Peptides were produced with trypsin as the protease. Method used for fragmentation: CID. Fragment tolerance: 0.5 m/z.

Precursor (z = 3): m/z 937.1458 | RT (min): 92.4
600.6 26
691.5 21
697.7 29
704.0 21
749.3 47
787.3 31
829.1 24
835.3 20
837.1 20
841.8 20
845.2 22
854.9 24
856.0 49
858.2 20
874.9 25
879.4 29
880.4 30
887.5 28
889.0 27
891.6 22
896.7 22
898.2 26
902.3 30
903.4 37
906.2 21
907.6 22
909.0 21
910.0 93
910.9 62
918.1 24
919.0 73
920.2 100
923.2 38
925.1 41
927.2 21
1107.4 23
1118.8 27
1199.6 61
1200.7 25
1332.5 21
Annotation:
1199.6 → y10
600.6 → y10^2
879.4 → y15^2
787.3 → b7
749.3 → b13^2
854.9 → b15^2
919.0 → b16^2
1332.5 → b23^2
910.0 → b16-18^2
1200.7 → y10 13C
Likeliest peptide: IFQAIDVEHNGC[+57.0215]ILPEELWDALVK
Assignment confidence: 90%
Competing matches: -
Mods: carbamidomethylation on C12 | Monoisotopic mass: 2808.4157 Da | Precursor mass error: -0.0 ppm | Share of listed intensity explained: 33% | Cleavages seen: 7 of 23 | Order not shown by the fragments: I1-V7, E8-H9, N10-I13, E17-V23